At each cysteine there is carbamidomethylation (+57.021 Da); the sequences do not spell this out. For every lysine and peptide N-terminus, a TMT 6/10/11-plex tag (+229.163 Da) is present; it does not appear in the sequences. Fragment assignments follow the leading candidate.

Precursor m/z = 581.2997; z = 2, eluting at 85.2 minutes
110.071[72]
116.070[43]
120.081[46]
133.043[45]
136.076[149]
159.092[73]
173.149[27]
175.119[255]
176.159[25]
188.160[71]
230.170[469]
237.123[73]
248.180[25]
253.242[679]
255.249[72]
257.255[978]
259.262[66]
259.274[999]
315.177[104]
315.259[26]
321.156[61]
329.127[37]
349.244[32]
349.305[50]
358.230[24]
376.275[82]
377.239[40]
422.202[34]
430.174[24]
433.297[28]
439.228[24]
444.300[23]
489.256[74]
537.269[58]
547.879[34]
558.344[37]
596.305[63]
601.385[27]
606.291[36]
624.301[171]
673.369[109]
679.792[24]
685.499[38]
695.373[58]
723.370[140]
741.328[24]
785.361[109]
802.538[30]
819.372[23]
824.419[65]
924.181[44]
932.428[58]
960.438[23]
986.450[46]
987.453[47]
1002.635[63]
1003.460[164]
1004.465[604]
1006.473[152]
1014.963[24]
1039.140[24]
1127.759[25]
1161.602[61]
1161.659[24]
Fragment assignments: {"y1 +R": 175.119, "y3 +TY": 439.228, "y6 +CSV": 785.361, "b1 +F": 377.239, "b2 +C": 537.269, "b3 +S": 624.301, "b4 +V": 723.370, "b5 +T": 824.419, "y2-NH3": 321.156, "y3-NH3": 422.202, "b3-H2O": 606.291, "a1": 349.244, "a3": 596.305, "a4": 695.373, "F immonium": 120.081, "C(cam) immonium": 133.043, "Y immonium": 136.076, "whole tag": 230.170}
Sequence: FCSVTYR
ID confidence: confident, 99%
Modified residues: only the fixed ones; Chemical formula: C49[13C]4H81N12[15N]O14S; Calculated mass: 1160.5851 Da; Precursor error: -0.2 ppm; Backbone bonds with an ion: 6 of 6; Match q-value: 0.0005; Order taken from the database: none

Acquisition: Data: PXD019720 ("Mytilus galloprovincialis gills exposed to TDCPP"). The sample was prepared from Mytilus galloprovincialis. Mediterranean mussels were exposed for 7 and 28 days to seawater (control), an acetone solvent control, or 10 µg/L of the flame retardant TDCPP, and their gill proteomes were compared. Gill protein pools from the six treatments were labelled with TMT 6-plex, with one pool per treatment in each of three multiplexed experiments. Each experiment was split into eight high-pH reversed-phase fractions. The sample: run type: fraction series; material: gills; mixed conditions: control, solvent control (acetone) and TDCPP 10 µg/L at 7 and 28 days; extract: high pH reversed-phase peptide fraction; fraction: fraction 6. The proteins were cleaved with trypsin. The instrument was LTQ Orbitrap Elite.